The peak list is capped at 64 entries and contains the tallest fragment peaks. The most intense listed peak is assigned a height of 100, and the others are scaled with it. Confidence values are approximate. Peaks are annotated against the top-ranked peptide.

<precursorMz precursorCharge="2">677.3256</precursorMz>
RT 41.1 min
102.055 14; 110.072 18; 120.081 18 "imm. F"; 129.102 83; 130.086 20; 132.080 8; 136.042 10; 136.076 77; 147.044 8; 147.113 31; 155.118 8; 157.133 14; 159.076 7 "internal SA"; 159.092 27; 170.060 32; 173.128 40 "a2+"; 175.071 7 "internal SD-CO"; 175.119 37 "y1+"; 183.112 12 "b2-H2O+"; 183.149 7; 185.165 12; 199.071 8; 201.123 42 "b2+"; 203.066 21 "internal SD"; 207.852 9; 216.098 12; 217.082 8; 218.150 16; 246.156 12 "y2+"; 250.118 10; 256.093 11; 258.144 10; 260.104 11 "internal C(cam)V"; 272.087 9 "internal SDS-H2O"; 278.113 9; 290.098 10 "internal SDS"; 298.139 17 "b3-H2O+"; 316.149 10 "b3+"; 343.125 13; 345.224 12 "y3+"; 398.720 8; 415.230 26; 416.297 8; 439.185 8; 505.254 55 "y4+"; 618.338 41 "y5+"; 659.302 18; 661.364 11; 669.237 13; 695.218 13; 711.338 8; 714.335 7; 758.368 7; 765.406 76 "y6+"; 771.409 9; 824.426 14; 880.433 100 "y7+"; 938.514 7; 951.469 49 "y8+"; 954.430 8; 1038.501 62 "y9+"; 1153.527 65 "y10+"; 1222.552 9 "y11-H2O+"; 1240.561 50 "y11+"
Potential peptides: {"LSDSADFIC(cam)VAR": 0.99}
PTMs: carbamidomethylation on C9; Formula: C57H92N16O20S; Calculated monoisotopic mass: 1352.6395 Da; Intensity explained: 55%; Protein match: Immunoglobulin superfamily member 10 (IGSF10, Q6WRI0); Protein positions: 2305-2316; Taxon: Homo sapiens

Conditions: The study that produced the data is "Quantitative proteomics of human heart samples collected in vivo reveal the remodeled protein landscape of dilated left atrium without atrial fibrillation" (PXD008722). Source organism: Homo sapiens. Sample conditions: material: right atrium biopsy; clinical group: mitral valve regurgitation; fraction: 11. The protease used was trypsin. Instrument and fragmentation method: Q Exactive, HCD.